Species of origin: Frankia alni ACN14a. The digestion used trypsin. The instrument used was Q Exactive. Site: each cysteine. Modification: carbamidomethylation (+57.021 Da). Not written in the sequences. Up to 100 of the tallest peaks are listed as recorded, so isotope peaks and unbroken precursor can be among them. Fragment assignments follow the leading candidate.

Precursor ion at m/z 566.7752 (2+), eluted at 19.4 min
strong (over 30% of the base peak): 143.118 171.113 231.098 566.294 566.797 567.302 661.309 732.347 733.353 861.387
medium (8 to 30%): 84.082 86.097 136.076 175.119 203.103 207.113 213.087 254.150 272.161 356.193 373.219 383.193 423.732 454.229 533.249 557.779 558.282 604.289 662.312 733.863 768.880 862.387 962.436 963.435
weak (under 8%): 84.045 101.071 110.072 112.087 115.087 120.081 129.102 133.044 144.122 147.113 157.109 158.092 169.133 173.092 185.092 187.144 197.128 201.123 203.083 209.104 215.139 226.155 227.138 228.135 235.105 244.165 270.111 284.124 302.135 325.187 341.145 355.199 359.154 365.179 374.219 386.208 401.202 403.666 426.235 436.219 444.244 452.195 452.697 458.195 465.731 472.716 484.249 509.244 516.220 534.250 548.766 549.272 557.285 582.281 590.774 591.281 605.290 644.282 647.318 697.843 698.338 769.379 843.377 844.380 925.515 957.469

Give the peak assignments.
175.119 y1; 373.219 y3; 533.249 y4; 604.289 y5; 661.309 y6; 732.347 y7; 861.387 y8; 962.436 y9; 171.113 b2; 272.161 b3; 401.202 b4; 157.109 y1-H2O; 158.092 y1-NH3; 356.193 y3-NH3; 516.220 y4-NH3; 644.282 y6-NH3; 843.377 y8-H2O; 472.716 y9-H2O++; 254.150 b3-H2O; 383.193 b4-H2O; 454.229 b5-H2O; 582.281 b7-H2O; 143.118 a2; 244.165 a3; 187.144 internal LT-CO; 197.128 internal LT-H2O; 203.103 internal TE-CO; 213.087 internal TE-H2O; 215.139 internal LT; 231.098 internal TE; 284.124 internal TEA-H2O; 302.135 internal TEA; 359.154 internal TEAG; 84.045 Imm-E-H2O; 86.097 Imm-L/I; 112.087 Imm-R-NH3; 133.044 Imm-C(cam); 144.122 a2 13C; 374.219 y3 13C; 534.250 y4 13C; 605.290 y5 13C; 662.312 y6 13C; 733.353 y7 13C; 844.380 y8-H2O 13C; 862.387 y8 13C; 963.435 y9 13C

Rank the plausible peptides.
{"GLTEAGACPTR": "very strong"}